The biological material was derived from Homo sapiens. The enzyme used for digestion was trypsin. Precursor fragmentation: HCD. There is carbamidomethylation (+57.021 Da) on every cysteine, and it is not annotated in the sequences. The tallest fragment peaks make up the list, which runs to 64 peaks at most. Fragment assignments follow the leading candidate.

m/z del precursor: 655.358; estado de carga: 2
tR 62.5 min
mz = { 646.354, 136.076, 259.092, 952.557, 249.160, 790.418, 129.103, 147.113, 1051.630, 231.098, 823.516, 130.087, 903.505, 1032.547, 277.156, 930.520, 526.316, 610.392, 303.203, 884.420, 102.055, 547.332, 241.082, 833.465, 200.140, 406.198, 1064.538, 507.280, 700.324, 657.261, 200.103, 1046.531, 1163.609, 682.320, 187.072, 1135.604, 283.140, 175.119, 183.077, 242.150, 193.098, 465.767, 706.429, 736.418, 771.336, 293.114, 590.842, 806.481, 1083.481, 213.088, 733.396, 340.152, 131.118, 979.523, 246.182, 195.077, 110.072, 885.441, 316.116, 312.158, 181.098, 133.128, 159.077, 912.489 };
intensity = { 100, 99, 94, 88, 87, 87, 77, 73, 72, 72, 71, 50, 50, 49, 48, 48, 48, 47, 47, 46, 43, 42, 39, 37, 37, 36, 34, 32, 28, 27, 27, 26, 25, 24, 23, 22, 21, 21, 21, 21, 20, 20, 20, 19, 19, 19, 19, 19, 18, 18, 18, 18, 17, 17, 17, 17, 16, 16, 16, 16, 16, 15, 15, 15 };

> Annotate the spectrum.
147.11	y1 +K
246.18	y2 +V
303.20	y3 +G
610.39	y6 +PPI
823.52	y8 +GR
952.56	y9 +E
1051.63	y10 +V
526.32	y10²⁺
590.84	y11²⁺ +E
259.09	b2 +EE
700.32	b6
1064.54	b10
1163.61	b11 +V
129.10	y1-H2O
130.09	y1-NH3
241.08	b2-H2O
340.15	b3-H2O
682.32	b6-H2O
1046.53	b10-H2O
102.06	a1
231.10	a2
646.35	prec-H2O²⁺
159.08	int. EG-CO
187.07	int. EG

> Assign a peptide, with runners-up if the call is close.
EEVEGRPPIGVK
Confidence: secure

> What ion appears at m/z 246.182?
m/z 246.182 is y2: the last 2 residues (VK), charge 1+.